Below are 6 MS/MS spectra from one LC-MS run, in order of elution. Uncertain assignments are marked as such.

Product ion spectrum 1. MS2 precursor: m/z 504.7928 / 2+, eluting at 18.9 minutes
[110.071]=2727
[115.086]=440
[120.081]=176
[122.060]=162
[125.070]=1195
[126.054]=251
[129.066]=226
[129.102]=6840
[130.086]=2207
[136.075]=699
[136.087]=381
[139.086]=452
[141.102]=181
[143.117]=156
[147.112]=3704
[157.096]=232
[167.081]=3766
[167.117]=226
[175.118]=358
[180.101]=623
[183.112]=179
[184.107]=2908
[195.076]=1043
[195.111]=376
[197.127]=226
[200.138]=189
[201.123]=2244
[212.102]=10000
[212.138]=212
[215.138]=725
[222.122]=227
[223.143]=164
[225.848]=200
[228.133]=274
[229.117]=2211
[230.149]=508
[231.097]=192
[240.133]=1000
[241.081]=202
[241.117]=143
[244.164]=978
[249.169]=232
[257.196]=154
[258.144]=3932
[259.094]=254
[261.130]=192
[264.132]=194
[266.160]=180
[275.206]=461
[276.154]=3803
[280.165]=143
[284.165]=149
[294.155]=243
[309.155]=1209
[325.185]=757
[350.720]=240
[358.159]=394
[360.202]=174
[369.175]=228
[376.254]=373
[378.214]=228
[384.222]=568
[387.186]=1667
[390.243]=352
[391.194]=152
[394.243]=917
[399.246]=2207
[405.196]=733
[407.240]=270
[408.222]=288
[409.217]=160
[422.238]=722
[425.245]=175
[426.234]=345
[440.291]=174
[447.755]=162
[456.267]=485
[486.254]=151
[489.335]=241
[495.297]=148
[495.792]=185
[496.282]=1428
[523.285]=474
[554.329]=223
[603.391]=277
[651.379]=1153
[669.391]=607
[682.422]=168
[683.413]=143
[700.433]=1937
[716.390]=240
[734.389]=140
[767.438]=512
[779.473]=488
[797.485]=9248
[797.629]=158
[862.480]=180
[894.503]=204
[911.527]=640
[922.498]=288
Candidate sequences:
1. PNPPNLTKK (high, 99%)
Chemical formula: C45H77N13O13
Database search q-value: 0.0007
Protein: SWI/SNF-related matrix-associated actin-dependent regulator of chromatin subfamily A member 4 (SMARCA4, P51532)
Peak assignments: {"129.102": "y1-H2O", "130.086": "y1-NH3", "147.112": "y1", "167.117": "internal PP-CO", "184.107": "a2", "195.076": "b2-NH3", "195.111": "internal PP", "197.127": "internal LT-H2O", "200.138": "internal NL-CO", "212.102": "b2", "212.138": "internal TK-H2O", "215.138": "internal LT", "228.133": "internal NL", "230.149": "internal TK", "257.196": "y2-H2O", "275.206": "y2", "309.155": "b3", "325.185": "internal PNL", "350.720": "y6++", "376.254": "y3", "390.243": "y7-H2O++", "399.246": "y7++", "422.238": "internal PPNL", "426.234": "internal PNLT", "447.755": "y8-NH3++", "456.267": "y8++", "489.335": "y4", "495.792": "parent-H2O++", "496.282": "parent-NH3++", "523.285": "internal PPNLT", "554.329": "internal PNLTK", "651.379": "internal PPNLTK", "682.422": "y6-H2O", "700.433": "y6", "779.473": "y7-H2O", "797.485": "y7", "862.480": "b8", "894.503": "y8-NH3", "911.527": "y8"}

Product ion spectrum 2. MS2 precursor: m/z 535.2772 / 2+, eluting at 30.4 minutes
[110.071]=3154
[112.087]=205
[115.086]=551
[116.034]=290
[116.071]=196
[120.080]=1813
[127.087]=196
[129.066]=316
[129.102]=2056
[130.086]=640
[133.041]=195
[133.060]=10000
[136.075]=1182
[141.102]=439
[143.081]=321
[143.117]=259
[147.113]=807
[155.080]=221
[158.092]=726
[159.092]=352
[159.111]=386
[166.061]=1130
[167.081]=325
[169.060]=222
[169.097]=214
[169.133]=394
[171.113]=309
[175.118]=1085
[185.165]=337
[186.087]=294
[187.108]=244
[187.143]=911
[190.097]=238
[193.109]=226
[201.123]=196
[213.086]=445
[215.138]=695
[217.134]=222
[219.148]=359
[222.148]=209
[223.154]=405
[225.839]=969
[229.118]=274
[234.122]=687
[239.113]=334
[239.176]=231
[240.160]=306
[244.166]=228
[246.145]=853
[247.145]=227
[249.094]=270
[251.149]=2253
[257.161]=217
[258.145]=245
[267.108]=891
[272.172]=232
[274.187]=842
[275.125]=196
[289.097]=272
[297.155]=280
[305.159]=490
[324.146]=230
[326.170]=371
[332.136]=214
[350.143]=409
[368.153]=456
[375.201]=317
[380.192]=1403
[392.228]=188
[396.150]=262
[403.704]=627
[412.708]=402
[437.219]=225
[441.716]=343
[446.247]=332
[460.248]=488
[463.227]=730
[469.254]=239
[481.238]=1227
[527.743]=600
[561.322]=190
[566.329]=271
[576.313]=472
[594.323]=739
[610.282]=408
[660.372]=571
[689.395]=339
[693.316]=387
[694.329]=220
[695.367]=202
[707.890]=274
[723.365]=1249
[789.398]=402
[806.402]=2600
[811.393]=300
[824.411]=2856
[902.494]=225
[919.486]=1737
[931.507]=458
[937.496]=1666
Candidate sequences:
1. IHETIETIN (high, 99%)
Chemical formula: C46H76N12O17
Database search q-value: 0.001
Protein: SWI/SNF-related matrix-associated actin-dependent regulator of chromatin subfamily D member 1 (SMARCD1, Q96GM5)
Peak assignments: {"110.071": "immonium H", "116.034": "y1-NH3", "133.060": "y1", "187.143": "internal TI-CO", "215.138": "internal TI", "223.154": "a2", "229.118": "y2-NH3", "239.113": "internal HE-CO", "246.145": "y2", "247.145": "y2 isotope", "251.149": "b2", "267.108": "internal HE", "350.143": "internal HET-H2O", "368.153": "internal HET", "380.192": "b3", "403.704": "b7-H2O++", "412.708": "b7++", "460.248": "b8-H2O++", "463.227": "b4-H2O", "469.254": "b8++", "481.238": "b4", "566.329": "a5", "576.313": "b5-H2O", "594.323": "b5", "695.367": "a6", "723.365": "b6", "806.402": "b7-H2O", "824.411": "b7", "919.486": "b8-H2O", "937.496": "b8"}

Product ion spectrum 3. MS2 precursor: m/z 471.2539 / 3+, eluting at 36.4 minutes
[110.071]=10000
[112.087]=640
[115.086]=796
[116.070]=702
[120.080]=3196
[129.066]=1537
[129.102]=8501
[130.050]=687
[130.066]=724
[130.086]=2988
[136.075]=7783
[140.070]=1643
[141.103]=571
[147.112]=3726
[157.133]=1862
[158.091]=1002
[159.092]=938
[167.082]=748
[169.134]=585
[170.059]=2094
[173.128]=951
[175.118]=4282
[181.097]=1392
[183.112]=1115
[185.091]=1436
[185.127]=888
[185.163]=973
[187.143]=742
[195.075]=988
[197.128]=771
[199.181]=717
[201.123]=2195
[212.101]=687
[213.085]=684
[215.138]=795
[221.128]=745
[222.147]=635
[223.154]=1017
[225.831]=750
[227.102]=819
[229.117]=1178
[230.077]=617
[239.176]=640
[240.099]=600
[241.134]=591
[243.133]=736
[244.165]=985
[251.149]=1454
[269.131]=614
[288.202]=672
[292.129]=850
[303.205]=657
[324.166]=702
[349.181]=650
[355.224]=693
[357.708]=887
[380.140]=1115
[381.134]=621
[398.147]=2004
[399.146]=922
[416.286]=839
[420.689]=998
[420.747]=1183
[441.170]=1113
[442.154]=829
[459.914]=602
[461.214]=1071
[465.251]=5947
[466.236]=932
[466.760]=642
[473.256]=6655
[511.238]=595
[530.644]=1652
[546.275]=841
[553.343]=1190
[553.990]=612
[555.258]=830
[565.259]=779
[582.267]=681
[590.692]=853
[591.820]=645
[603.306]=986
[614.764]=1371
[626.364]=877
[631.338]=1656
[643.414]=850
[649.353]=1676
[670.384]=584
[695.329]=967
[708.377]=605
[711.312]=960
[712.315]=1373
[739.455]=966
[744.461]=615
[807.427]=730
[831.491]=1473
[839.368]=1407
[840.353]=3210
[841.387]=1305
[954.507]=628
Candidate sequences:
1. QTNDLTSVHLGVK (fairly high, 95%)
Chemical formula: C60H102N18O21
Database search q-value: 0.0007
Protein: Microspherule protein 1 (MCRS1, Q96EZ8)
Peak assignments: {"110.071": "immonium H", "129.102": "y1-H2O", "130.086": "y1-NH3", "147.112": "y1", "212.101": "b2-H2O", "213.085": "b2-NH3", "303.205": "y3", "324.166": "internal SVH", "416.286": "y4", "420.747": "y8++", "441.170": "b4-H2O", "442.154": "b4-NH3", "465.251": "parent-H2O+++", "546.275": "b10-H2O++", "553.343": "y5", "591.820": "y11++", "739.455": "y7"}

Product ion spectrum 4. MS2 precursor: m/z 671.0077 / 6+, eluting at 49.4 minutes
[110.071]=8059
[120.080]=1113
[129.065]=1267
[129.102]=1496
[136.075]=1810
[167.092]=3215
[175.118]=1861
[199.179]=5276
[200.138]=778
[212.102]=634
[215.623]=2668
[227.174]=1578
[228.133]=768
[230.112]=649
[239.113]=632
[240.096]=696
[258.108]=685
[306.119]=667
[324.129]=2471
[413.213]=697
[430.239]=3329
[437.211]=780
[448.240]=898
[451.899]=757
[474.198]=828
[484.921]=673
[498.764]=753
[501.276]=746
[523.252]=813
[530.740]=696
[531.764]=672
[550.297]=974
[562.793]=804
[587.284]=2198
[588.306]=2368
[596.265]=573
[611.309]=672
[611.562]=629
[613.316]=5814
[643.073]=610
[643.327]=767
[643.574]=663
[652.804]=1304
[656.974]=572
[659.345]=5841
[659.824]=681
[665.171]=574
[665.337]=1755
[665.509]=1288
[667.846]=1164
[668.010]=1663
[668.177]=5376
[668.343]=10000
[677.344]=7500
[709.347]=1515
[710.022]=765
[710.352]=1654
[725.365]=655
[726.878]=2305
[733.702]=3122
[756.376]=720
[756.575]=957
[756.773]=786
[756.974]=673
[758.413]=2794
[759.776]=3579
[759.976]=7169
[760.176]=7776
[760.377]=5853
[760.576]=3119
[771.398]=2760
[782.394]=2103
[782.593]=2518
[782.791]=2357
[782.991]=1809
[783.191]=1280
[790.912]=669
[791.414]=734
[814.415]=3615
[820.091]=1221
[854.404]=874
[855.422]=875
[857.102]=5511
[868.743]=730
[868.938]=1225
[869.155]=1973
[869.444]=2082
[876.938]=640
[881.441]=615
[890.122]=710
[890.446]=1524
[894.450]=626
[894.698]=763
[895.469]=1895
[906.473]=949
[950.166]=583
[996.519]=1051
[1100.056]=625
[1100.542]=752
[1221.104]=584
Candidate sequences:
1. LIEH(+57.02)PSSSHQMLSEIRPQAIEQVQTQTHVASAPASR (low, 45%)
2. (+57.02)-LIEHPSSSHQMLSEIRPQAIEQVQTQTHVASAPASR (very low, 15%)
3. LIE(+57.02)HPSSSHQMLSEIRPQAIEQVQTQTHVASAPASR (very low, 10%)
4. something else (very low, 30%)
The doubt is over which residue is modified.
Peak assignments under the best match: {"110.071": "immonium H", "175.118": "y1", "199.179": "a2", "200.138": "internal QV-CO", "212.102": "internal QT-H2O", "215.623": "y4++", "227.174": "b2", "228.133": "internal QV", "230.112": "internal QT", "239.113": "internal TH", "240.096": "internal EQ-H2O", "258.108": "internal EQ", "306.119": "internal EH(+57.02)-H2O", "324.129": "internal EH(+57.02)", "413.213": "y4-NH3", "430.239": "y4", "437.211": "internal IEH(+57.02)", "448.240": "y9++", "451.899": "y13+++", "484.921": "y14+++", "498.764": "y10++", "501.276": "y5", "523.252": "b9++", "550.297": "b4", "562.793": "y11++", "587.284": "b10++", "588.306": "y6", "613.316": "y12++", "652.804": "b11++", "659.345": "y7", "668.010": "parent-H2O^6", "668.177": "parent-NH3^6", "668.343": "y13-H2O++", "677.344": "y13++", "709.347": "b12++", "710.022": "b18+++", "710.352": "b18+++ isotope", "726.878": "y14++", "733.702": "b19+++", "758.413": "y8", "771.398": "b20+++", "782.394": "y15-NH3++", "790.912": "y15++", "791.414": "y15++ isotope", "814.415": "b21+++", "855.422": "y16++", "857.102": "b22+++", "890.122": "b23+++", "895.469": "y9", "906.473": "y25+++", "950.166": "y26+++", "996.519": "y10", "1100.056": "b19++", "1221.104": "b21++"}

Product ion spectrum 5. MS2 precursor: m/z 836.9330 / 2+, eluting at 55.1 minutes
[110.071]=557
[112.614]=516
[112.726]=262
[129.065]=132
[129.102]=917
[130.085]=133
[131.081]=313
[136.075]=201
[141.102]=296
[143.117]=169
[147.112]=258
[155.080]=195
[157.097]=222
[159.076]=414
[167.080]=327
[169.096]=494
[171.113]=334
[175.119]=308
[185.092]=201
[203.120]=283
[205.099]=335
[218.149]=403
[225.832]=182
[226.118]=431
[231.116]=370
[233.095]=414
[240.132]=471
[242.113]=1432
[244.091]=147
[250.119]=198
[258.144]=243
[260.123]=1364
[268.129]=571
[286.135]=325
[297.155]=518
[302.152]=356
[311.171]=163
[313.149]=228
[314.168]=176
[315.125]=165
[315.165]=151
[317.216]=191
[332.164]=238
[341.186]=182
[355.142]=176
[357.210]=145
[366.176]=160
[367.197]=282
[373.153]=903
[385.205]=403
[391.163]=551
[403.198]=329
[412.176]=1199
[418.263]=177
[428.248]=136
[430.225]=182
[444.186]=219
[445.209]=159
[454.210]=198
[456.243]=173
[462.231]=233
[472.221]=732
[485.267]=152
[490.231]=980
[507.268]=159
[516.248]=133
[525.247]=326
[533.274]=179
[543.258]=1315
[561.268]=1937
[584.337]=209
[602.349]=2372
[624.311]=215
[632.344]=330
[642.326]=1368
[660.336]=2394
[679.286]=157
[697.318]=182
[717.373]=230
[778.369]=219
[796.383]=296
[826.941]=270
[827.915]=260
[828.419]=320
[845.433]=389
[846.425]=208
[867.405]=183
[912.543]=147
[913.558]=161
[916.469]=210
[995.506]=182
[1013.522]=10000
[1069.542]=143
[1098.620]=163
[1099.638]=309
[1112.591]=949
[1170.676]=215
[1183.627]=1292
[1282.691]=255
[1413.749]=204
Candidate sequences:
1. SATMVAVPAGADPSTVAK (fairly high, 90%)
Chemical formula: C71H121N19O25S
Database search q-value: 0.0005
Protein: AT-rich interactive domain-containing protein 2 (ARID2, Q68CP9)
Peak assignments: {"129.065": "internal AG", "129.102": "y1-H2O", "130.085": "y1-NH3", "131.081": "a2", "141.102": "internal PA-CO", "143.117": "internal VA-CO", "147.112": "y1", "157.097": "internal PS-CO", "159.076": "b2", "167.080": "internal PS-H2O", "169.096": "internal PA", "171.113": "internal VA", "185.092": "internal PS", "203.120": "internal MV-CO", "205.099": "internal TM-CO", "218.149": "y2", "226.118": "internal PAG", "231.116": "internal MV", "233.095": "internal TM", "242.113": "b3-H2O", "244.091": "internal GAD", "260.123": "b3", "297.155": "internal PAGA", "302.152": "internal MVA", "317.216": "y3", "332.164": "internal TMV", "373.153": "b4-H2O", "385.205": "internal PSTV", "391.163": "b4", "403.198": "internal ATMV", "418.263": "y4", "456.243": "internal PSTVA", "472.221": "b5-H2O", "490.231": "b5", "507.268": "y11++", "533.274": "a6", "543.258": "b6-H2O", "561.268": "b6", "584.337": "y6-H2O", "602.349": "y6", "632.344": "a7", "642.326": "b7-H2O", "660.336": "b7", "717.373": "y7", "828.419": "b9", "845.433": "y9", "916.469": "y10", "995.506": "y11-H2O", "1013.522": "y11", "1112.591": "y12", "1183.627": "y13", "1282.691": "y14"}

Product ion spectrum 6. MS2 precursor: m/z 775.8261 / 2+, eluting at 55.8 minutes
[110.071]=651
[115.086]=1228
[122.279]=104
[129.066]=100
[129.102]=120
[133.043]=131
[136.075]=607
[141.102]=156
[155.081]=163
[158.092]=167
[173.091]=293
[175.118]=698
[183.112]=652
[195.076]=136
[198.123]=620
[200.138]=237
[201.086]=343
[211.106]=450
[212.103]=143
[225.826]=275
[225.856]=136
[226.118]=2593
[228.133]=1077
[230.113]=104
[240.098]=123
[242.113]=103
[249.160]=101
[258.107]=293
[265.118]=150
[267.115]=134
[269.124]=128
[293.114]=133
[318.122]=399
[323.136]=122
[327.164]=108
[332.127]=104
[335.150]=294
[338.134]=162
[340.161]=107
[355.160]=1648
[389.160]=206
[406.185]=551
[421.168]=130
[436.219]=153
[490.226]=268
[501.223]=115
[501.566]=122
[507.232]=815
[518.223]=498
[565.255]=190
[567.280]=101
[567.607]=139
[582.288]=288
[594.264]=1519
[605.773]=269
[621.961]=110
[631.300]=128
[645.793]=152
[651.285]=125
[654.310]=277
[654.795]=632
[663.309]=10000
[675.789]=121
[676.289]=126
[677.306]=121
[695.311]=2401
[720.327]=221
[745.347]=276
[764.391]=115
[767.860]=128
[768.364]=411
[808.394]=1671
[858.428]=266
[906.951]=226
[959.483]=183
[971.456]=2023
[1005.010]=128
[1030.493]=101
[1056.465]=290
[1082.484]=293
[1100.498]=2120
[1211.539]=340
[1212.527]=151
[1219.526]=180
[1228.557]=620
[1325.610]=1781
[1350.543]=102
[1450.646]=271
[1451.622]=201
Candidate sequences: not identified

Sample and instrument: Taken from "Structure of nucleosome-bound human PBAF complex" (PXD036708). Sample from Homo sapiens. Experimental condition: strain: Expi293F; material: purified recombinant PBAF complex bound to acetylated nucleosome; treatment: DSS cross-linking with ADP-BeF3. The enzyme used for digestion was trypsin. Precursors were fragmented using HCD; instrument: Q Exactive.